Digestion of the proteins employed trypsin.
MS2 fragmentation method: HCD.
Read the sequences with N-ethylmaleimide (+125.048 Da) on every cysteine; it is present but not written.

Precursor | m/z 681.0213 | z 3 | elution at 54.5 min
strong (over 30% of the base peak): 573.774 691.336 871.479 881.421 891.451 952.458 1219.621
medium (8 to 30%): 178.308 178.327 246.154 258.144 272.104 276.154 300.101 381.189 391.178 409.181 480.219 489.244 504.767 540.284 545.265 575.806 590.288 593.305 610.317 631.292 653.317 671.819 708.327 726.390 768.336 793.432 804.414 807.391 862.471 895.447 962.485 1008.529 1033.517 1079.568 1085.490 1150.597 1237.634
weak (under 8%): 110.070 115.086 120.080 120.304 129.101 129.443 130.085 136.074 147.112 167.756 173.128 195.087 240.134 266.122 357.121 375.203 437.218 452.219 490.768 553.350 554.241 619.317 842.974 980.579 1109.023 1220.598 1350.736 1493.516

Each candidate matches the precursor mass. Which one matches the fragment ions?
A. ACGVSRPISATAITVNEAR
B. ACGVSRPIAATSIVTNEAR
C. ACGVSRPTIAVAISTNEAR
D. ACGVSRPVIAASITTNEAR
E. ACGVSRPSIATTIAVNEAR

Option: D; peptide: ACGVSRPVIAASITTNEAR.

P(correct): 0.99
Peak annotations: {"y6": 691.336, "y17 2+": 871.479, "y8": 891.451, "b12-H2O": 1219.621, "y5": 590.288, "b10 2+": 540.284, "y9": 962.485, "a2": 272.104, "b9": 1008.529, "y15 2+": 793.432, "b10": 1079.568, "y7": 804.414, "b8": 895.447, "b12": 1237.634, "b9 2+": 504.767, "y17-H2O 2+": 862.471, "b14 2+": 726.390, "b11": 1150.597, "b12-H2O 2+": 610.317, "y2": 246.154, "b2": 300.101, "y4": 489.244, "b11 2+": 575.806, "y10": 1033.517, "b12 2+": 619.317, "b3": 357.121, "y8-H2O 2+": 437.218, "y16 2+": 842.974, "b12-NH3": 1220.598, "b13": 1350.736, "y3": 375.203}